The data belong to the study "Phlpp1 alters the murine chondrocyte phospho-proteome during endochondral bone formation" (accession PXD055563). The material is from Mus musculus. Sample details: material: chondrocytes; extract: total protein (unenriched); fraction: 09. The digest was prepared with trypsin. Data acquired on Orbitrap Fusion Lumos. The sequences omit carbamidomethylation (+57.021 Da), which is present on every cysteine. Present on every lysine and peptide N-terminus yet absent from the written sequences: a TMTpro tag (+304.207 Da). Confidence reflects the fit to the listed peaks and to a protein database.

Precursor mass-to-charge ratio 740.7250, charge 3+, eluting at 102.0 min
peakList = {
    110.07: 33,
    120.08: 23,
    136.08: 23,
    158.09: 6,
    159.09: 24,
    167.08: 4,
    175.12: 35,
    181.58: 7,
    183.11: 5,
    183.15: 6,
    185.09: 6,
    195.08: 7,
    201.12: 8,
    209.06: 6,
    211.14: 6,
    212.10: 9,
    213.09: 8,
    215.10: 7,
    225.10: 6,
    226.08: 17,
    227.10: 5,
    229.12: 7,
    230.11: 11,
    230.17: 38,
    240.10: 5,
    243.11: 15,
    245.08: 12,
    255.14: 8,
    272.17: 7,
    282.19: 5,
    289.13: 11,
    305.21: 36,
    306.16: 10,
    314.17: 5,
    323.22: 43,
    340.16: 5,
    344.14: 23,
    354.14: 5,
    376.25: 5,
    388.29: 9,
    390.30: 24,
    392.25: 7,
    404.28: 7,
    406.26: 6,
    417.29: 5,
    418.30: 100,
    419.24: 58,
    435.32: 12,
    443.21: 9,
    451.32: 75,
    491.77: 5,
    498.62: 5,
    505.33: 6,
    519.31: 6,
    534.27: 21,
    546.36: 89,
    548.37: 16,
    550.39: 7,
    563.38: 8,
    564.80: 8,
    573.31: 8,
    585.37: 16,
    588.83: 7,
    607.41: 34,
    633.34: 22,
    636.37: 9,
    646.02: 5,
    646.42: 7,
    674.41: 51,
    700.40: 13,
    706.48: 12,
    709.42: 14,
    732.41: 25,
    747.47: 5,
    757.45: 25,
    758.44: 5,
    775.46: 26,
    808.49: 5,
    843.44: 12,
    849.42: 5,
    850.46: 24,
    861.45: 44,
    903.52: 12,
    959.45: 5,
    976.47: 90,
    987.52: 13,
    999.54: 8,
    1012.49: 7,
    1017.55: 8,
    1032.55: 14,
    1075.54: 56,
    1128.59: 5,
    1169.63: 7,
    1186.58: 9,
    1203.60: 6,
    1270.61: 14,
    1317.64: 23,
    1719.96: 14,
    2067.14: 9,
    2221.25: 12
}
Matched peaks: 175.12 = y1 | 306.16 = y2 | 419.24 = y3 | 534.27 = y4 | 633.34 = y5 | 732.41 = y6 | 861.45 = y7 | 976.47 = y8 | 1075.54 = y9 | 1203.60 = y10 | 1317.64 = y11 | 418.30 = b1 | 546.36 = b2 | 674.41 = b3 | 775.46 = b4 | 903.52 = b5 | 158.09 = y1-NH3 | 289.13 = y2-NH3 | 843.44 = y7-H2O | 959.45 = y8-NH3 | 1186.58 = y10-NH3 | 757.45 = b4-H2O | 758.44 = b4-NH3 | 999.54 = b6-H2O | 1128.59 = b7-NH3 | 390.30 = a1 | 646.42 = a3 | 747.47 = a4 | 201.12 = internal-EV-CO | 212.10 = internal-QT-H2O | 215.10 = internal-VD | 229.12 = internal-EV | 230.11 = internal-QT | 243.11 = internal-QN | 245.08 = internal-DE | 314.17 = internal-VVD | 344.14 = internal-VDE | 443.21 = internal-VDEV | 305.21 = cleaved tag
Interpretation: LQQTQNQVDEVVDIMR - 0.99
Mods: only the fixed ones | Observed mass: 2219.153 Da | Order not shown by the fragments: none